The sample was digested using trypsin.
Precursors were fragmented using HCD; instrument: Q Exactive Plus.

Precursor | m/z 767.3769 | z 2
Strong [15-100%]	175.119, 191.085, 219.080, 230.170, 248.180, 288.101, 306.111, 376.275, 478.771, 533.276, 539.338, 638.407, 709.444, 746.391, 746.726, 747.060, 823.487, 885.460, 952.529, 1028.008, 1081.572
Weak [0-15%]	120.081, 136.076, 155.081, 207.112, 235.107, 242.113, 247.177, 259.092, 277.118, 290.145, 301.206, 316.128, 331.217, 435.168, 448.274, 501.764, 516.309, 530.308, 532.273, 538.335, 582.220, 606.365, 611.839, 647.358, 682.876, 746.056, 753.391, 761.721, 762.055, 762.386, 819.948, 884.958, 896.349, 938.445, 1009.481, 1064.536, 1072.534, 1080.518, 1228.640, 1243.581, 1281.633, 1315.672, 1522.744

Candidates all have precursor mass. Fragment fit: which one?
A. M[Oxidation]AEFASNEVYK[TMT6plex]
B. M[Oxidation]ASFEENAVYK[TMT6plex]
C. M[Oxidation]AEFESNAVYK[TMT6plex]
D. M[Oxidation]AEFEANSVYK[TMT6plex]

Answer: B
Matched b and y ions by option: 6 for A, 13 for B, 8 for C and 6 for D.

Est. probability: 0.99
Labelled peaks: 120.081 (imm. F); 136.076 (imm. Y); 155.081 (b2-CH4SO); 191.085 (a2); 207.112 (internal SF-CO); 219.080 (b2); 230.170 (cleaved tag); 235.107 (internal SF); 242.113 (b3-CH4SO); 259.092 (internal EE); 277.118 (internal FE); 288.101 (b3-H2O); 306.111 (b3); 376.275 (y1); 435.168 (b4-H2O); 539.338 (y2); 582.220 (b5); 638.407 (y3); 709.444 (y4); 823.487 (y5); 896.349 (b8); 952.529 (y6); 1064.536 (y7-NH3); 1081.572 (y7); 1228.640 (y8); 1315.672 (y9)